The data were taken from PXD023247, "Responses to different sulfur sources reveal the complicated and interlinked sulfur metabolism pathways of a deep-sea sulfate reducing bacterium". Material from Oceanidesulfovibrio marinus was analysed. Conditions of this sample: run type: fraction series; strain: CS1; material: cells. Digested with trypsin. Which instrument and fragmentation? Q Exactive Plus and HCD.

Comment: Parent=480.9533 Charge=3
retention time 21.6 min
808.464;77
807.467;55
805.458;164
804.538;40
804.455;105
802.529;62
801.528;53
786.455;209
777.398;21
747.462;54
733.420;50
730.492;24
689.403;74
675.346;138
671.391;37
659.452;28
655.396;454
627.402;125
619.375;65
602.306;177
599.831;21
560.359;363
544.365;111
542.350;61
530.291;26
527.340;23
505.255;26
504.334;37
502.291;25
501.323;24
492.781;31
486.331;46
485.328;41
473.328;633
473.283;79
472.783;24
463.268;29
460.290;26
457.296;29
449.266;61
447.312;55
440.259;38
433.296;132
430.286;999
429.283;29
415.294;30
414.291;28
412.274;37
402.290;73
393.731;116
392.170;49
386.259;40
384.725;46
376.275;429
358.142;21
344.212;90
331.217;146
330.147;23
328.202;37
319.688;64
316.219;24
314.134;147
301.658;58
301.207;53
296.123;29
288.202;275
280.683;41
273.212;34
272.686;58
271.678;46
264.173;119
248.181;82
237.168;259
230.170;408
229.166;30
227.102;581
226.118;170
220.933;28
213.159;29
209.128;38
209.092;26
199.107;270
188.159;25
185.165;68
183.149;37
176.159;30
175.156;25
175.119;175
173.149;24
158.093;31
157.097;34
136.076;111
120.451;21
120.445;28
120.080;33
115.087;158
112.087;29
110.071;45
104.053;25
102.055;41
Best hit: (+229.16)-TVPQPESPK(+229.16) (confidence 99%)
Modified residues: a TMT 6/10/11-plex tag on the N-terminus and a TMT 6/10/11-plex tag on K9
Formula: C59[13C]8H111N13[15N]2O19
Calculated mass: 1439.8390 Da
Precursor error: -0.6 ppm
Intensity explained: 59%
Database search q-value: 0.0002
Precursor neutral mass: 1439.838 Da
Order taken from the database: none
Annotation: 430.286 [b2], 473.328 [y2], 227.102 [internal-PE], 655.396 [b4], 376.275 [y1], 230.170 [whole tag], 560.359 [y3], 199.107 [internal-PE-CO], 237.168 [y2²⁺], 786.455 [y5], 226.118 [internal-PQ], 314.134 [internal-PES], 331.217 [b1], 627.402 [a4], 393.731 [y5²⁺], 689.403 [y4], 402.290 [a2], 542.350 [y3-H2O], 384.725 [y5-H2O²⁺], 271.678 [y3-H2O²⁺], 102.055 [immonium E], 280.683 [y3²⁺], 671.391 [y4-H2O], 412.274 [b2-H2O], 296.123 [internal-PES-H2O], 209.092 [internal-PE-H2O], 527.340 [b3]